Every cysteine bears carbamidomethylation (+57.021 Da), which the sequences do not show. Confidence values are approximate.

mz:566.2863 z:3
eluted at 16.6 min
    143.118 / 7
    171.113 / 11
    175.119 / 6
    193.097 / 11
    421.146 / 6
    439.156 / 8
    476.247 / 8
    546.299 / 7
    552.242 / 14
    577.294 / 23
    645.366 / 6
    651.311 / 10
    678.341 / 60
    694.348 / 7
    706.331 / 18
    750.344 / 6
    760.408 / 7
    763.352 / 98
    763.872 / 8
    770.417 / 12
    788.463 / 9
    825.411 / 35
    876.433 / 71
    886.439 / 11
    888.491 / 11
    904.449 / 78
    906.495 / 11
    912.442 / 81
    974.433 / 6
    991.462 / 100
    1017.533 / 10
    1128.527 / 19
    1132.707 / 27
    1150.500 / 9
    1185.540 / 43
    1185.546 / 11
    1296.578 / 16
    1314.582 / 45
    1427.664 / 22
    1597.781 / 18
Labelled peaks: 143.12 (a2), 171.11 (b2), 175.12 (y1), 439.16 (EGHD internal), 706.33 (y6), 763.35 (y7), 763.87 (y14^2), 876.43 (y8), 974.43 (y9-NH3), 991.46 (y9), 1128.53 (y10), 1185.54 (y11), 1296.58 (y12-H2O), 1314.58 (y12), 1427.66 (y13), 1597.78 (y15)
First choice: VAVIEGHDIGGTCVNR - 99%
Modified residues: only the fixed ones
Mass error: +0.5 ppm
Share of listed intensity explained: 51%
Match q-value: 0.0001
Protein match: Dihydrolipoyl dehydrogenase (CHLRE_01g016514v5, A0A2K3E5S1)
Organism: Chlamydomonas reinhardtii
Neutral mass: 1695.837 Da
Looks chimeric with: GYSFTTTAER (2+, m/z 566.77): 476.25 (y4), 577.29 (y5), 678.34 (y6), 825.41 (y7), 912.44 (y8)

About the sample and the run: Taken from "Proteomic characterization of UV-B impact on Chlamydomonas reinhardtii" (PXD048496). The material is from Chlamydomonas reinhardtii. Experimental condition: material: cells, membrane-enriched pellet; treatment: control (UV-B blocked); time: 16 h; medium: High Salt Medium. enzyme=trypsin. The measurements were made on Q Exactive HF.